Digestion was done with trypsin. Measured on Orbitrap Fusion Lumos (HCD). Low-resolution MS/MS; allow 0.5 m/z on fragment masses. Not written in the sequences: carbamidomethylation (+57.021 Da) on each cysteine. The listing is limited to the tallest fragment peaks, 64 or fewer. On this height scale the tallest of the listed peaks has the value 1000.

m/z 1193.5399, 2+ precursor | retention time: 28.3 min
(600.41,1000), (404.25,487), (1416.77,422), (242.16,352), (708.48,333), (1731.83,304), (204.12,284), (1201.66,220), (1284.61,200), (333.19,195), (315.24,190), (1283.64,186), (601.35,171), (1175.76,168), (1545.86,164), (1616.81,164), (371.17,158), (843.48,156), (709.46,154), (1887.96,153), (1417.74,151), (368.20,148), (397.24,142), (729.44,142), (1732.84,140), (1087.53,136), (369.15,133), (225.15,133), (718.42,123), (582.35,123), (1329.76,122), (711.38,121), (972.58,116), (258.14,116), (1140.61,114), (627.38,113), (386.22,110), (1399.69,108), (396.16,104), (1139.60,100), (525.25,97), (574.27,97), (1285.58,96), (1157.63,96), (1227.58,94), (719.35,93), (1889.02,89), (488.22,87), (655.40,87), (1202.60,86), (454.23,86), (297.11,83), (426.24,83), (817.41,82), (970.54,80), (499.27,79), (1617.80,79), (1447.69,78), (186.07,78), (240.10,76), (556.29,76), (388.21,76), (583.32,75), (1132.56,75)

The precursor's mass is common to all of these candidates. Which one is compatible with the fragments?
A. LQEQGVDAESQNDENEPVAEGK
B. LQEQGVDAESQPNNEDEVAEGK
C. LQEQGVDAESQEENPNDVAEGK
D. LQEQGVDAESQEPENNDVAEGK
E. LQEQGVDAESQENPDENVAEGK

Result: A, LQEQGVDAESQNDENEPVAEGK.

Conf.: 99%
Marked peaks:
204.12  y2
333.19  y3
404.25  y4
600.41  y6
729.44  y7
843.48  y8
972.58  y9
1087.53  y10
1201.66  y11
1329.76  y12
1416.77  y13
1545.86  y14
1616.81  y15
1731.83  y16
1887.96  y18
242.16  b2
371.17  b3
499.27  b4
556.29  b5
655.40  b6
970.54  b9
186.07  y2-H2O
315.24  y3-H2O
386.22  y4-H2O
582.35  y6-H2O
711.38  y7-H2O
1399.69  y13-NH3
225.15  b2-NH3
627.38  a6
1157.63  a11
601.35  y6 isotope
1202.60  y11 isotope
1417.74  y13 isotope
1617.80  y15 isotope
1732.84  y16 isotope
1889.02  y18 isotope